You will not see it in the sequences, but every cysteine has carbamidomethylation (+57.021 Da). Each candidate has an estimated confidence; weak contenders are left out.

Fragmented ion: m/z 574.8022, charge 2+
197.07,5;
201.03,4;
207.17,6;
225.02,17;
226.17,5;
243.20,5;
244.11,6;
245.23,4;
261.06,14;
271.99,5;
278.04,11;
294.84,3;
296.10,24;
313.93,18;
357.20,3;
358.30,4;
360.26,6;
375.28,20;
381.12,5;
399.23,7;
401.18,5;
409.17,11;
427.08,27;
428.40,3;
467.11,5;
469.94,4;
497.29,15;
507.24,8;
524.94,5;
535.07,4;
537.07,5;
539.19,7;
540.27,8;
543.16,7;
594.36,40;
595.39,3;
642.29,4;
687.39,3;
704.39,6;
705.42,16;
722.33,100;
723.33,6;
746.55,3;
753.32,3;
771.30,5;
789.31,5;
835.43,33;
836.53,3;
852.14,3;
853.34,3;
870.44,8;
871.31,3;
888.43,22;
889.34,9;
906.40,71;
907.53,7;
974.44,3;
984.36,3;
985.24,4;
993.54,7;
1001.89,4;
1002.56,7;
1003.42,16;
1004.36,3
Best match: [Acetyl]-LSAIQSM[Oxidation]VNK, 80%; else anything else, 20%
Precursor neutral mass: 1147.590 Da
Identified fragments: b2-H2O 225.02, y2-NH3 244.11, y2 261.06, b3-H2O 296.10, b3 313.93, y3 360.26, a4 399.23, b4-H2O 409.17, b4 427.08, y9++ 497.29, y4 507.24, y5 594.36, y5 isotope 595.39, b6 642.29, y6-H2O 704.39, y6-NH3 705.42, y6 722.33, y6 isotope 723.33, b7-H2O 771.30, b7 789.31, y7 835.43, y7 isotope 836.53, b8-H2O 870.44, b8 888.43, b8 isotope 889.34, y8 906.40, y8 isotope 907.53, b9-H2O 984.36, y9 993.54, b9 1002.56

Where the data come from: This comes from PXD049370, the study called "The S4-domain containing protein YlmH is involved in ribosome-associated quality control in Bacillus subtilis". Source species: Bacillus subtilis subsp. subtilis str. 168. Experimental condition: strain: 168; material: cells; medium: LB; extract: anti-FLAG affinity pull-down, in-gel tryptic digest. The enzyme used for digestion was trypsin. Note that the instrument was Q Exactive Plus. Expect fragment mass errors of up to 0.5 m/z.